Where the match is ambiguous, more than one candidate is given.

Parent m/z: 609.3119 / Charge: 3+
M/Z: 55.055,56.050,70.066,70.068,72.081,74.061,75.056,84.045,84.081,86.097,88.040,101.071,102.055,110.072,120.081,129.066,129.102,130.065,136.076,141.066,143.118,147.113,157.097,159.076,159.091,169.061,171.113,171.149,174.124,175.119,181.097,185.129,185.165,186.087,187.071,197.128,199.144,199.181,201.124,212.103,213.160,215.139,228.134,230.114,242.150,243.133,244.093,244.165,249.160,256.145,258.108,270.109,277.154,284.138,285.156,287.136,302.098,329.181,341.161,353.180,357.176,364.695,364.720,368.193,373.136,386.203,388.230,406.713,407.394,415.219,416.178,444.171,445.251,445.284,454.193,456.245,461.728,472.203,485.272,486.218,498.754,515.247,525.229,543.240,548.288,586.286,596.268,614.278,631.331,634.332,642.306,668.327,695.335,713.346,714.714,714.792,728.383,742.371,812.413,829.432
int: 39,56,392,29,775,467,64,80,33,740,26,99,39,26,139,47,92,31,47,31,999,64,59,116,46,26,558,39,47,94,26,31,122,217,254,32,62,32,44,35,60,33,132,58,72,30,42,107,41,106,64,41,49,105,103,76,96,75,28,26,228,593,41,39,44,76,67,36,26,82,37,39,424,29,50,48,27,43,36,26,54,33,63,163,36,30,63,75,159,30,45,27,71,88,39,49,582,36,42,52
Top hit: GLGEDAAVVGQTPWGGGVR - 99%
Mods: none; Theoretical neutral mass: 1824.9119 Da; Matched intensity: 82%; Backbone bonds with an ion: 14 of 18; Source protein: Extracellular metalloproteinase (CNAG_04735, J9VXZ9); Location: 797-815; Species: Cryptococcus neoformans; Stretches of unproven order: G1-L2, G10-Q11, G16-V18
Fragment annotation: imm(P) at 70.066 | imm(V) at 72.081 | imm(T) at 74.061 | imm(E-H2O) at 84.045 | imm(L/I) at 86.097 | imm(D) at 88.040 | imm(Q) at 101.071 | imm(E) at 102.055 | int(VG-CO) at 129.102 | a2 at 143.118 | int(VG) at 157.097 | int(GE-CO) at 159.076 | imm(W) at 159.091 | int(GE-H2O) at 169.061 | b2 at 171.113 | int(VV-CO) at 171.149 | y1 at 175.119 | int(GQ) at 186.087 | int(GE) at 187.071 | int(VV) at 199.144 | int(QT-H2O) at 212.103 | b3 at 228.134 | int(QT) at 230.114 | int(AAV) at 242.150 | int(PW-CO) at 256.145 | int(DAA) at 258.108 | int(PW) at 284.138 | int(VGQ) at 285.156 | int(GQT) at 287.136 | int(GED) at 302.098 | a4 at 329.181 | int(PWG) at 341.161 | b4 at 357.176 | y7^2+ at 364.695 | int(GEDA) at 373.136 | int(VGQT) at 386.203 | y4 at 388.230 | y8^2+ at 415.219 | y5 at 445.251 | b5-H2O at 454.193 | b5 at 472.203 | y10-H2O^2+ at 498.754 | a6 at 515.247 | b6-H2O at 525.229 | b6 at 543.240 | y11-H2O^2+ at 548.288 | a7 at 586.286 | b7-H2O at 596.268 | b7 at 614.278 | y6 at 631.331 | b8-H2O at 695.335 | b8 at 713.346 | y7 at 728.383 | b9 at 812.413 | y8 at 829.432

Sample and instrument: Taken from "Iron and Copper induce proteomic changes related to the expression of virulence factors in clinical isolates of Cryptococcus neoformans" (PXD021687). The origin of the sample is Cryptococcus neoformans VNI. Experimental condition: strain: clinical isolate 2807 (VNI); material: cytoplasmic protein extract of yeast cells; medium: minimal medium. The enzyme used for digestion was trypsin. For these measurements the instrument was Q Exactive HF.